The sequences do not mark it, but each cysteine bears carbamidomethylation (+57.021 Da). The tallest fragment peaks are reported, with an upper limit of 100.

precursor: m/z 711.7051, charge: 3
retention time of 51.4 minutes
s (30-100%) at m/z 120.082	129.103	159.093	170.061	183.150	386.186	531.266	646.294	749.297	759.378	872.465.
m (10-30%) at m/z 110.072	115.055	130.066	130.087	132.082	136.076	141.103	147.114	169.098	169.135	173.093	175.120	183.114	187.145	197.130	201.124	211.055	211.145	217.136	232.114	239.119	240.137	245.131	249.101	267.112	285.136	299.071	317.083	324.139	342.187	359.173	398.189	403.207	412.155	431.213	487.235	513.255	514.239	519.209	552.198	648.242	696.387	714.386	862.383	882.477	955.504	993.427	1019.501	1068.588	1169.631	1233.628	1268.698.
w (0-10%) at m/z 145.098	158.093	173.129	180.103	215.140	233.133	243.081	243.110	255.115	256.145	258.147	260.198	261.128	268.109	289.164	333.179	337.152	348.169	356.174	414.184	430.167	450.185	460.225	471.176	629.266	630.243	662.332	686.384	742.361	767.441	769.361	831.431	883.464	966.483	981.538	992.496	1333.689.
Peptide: WPFNQKVTLM[Oxidation]LLDQNNR 99%
Molecular formula: C95H149N27O27S
Mass error: +4.6 ppm
Protein match: TNF receptor-associated factor 2 (TRAF2, Q12933)
Measured neutral mass: 2132.093 Da
Ion assignments: 175.120 [y1+], 289.164 [y2+], 403.207 [y3+], 531.266 [y4+], 646.294 [y5+], 759.378 [y6+], 872.465 [y7+], 1019.501 [y8+], 1233.628 [y10+], 431.213 [b3+], 158.093 [y1-NH3+], 513.255 [y4-H2O+], 514.239 [y4-NH3+], 629.266 [y5-NH3+], 955.504 [y8-CH4SO+], 1068.588 [y9-CH4SO+], 1169.631 [y10-CH4SO+], 1268.698 [y11-CH4SO+], 256.145 [a2+], 359.173 [internal PFN], 487.235 [internal PFNQ], 120.082 [imm F], 159.093 [imm W]

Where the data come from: The origin of the sample is Homo sapiens. The proteins had been digested by trypsin. MS/MS fragmentation: HCD.